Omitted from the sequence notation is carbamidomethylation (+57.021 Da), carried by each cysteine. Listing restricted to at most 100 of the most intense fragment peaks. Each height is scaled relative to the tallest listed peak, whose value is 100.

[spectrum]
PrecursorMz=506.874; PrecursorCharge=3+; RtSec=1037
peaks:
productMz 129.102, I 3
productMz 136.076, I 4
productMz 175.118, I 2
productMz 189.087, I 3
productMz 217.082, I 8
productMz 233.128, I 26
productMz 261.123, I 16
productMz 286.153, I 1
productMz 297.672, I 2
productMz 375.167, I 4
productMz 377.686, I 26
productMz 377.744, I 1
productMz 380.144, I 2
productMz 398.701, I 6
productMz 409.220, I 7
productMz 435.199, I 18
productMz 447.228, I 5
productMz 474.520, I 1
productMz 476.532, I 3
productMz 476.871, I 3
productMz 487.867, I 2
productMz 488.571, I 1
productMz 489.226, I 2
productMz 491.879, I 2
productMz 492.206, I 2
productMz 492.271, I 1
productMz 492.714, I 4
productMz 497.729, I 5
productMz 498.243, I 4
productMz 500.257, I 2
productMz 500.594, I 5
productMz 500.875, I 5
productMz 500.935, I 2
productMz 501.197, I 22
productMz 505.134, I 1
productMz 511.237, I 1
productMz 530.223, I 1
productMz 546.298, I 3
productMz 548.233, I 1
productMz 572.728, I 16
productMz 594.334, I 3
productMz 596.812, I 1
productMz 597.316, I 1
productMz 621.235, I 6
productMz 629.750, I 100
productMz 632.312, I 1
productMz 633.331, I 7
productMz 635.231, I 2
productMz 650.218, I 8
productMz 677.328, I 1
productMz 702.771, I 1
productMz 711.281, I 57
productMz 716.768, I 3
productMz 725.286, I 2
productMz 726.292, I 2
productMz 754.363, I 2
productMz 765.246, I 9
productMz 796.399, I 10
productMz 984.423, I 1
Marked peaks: y1 175.118; y3 409.220; y5 594.334; y5 2+ 297.672; y6 754.363; y6 2+ 377.686; y7 2+ 435.199; y8 984.423; y8 2+ 492.714; y9 2+ 572.728; y10 2+ 629.750; y11 2+ 711.281; y11 3+ 474.520; b2 261.123; b3 375.167; b5 650.218; b6 765.246; y10-NH3 2+ 621.235; y11-NH3 2+ 702.771; a2 233.128; p-H2O 3+ 500.875; p-NH3 3+ 501.197; internal NCDD 505.134; imm. Y 136.076
ID: PYNCDDCGKSFR
Match confidence: 0.99
Close rivals: none
Formula: C62H91N19O22S2
Explained intensity: 77%
Backbone bonds with an ion: 9 of 11
Precursor neutral mass: 1517.600 Da
Order not shown by the fragments: G8-K9, S10-F11

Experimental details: Sample conditions: run type: standard. Fragmentation technique: HCD. The peptides are synthetic standards.